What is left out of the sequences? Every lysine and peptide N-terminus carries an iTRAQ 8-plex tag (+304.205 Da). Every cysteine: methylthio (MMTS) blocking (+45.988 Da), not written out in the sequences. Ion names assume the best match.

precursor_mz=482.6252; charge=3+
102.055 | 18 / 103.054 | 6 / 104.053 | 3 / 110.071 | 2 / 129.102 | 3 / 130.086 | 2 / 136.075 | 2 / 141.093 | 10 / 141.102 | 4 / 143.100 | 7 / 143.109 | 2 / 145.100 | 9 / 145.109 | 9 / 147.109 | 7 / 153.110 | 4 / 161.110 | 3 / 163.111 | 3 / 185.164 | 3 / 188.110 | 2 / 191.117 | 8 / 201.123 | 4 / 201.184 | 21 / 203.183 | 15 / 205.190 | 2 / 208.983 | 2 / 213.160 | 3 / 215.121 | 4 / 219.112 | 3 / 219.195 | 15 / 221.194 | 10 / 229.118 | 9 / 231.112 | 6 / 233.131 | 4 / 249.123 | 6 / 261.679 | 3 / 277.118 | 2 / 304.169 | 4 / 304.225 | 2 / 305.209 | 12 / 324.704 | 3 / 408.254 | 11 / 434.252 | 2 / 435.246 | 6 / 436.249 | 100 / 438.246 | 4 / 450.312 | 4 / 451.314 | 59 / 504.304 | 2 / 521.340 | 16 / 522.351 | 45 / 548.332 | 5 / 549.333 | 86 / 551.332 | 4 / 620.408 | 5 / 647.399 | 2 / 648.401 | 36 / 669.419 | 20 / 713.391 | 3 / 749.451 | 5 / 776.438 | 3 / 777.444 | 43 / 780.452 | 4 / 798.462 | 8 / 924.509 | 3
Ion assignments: 451.314 y1 +K; 522.351 y2 +A; 261.679 y2(2+); 669.419 y3 +F; 798.462 y4 +E; 436.249 b1 +M; 549.333 b2 +I; 648.401 b3 +V; 777.444 b4 +E; 924.509 b5 +F; 780.452 y4-H2O; 408.254 a1; 521.340 a2; 620.408 a3; 749.451 a4; 185.164 int(IV-CO); 191.117 int(FA-CO); 201.123 int(VE-CO); 213.160 int(IV); 219.112 int(FA); 229.118 int(VE); 249.123 int(EF-CO); 277.118 int(EF); 102.055 imm(E); 104.053 imm(M); 305.209 cleaved tag
Interpretation: MIVEFAK 99%
Modifications: only the fixed ones; Elemental formula: C53[13C]14H112N14[15N]2O16S; Precursor mass error: -2.5 ppm; Bond coverage: 6 of 6; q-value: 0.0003; Observed mass: 1444.854 Da; Residues whose order the peaks leave open: none

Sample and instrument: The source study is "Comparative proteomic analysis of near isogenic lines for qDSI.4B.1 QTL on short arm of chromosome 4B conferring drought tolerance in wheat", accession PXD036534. The sample derives from Triticum aestivum. Peptides were generated by digestion with trypsin. Instrument: Q Exactive HF.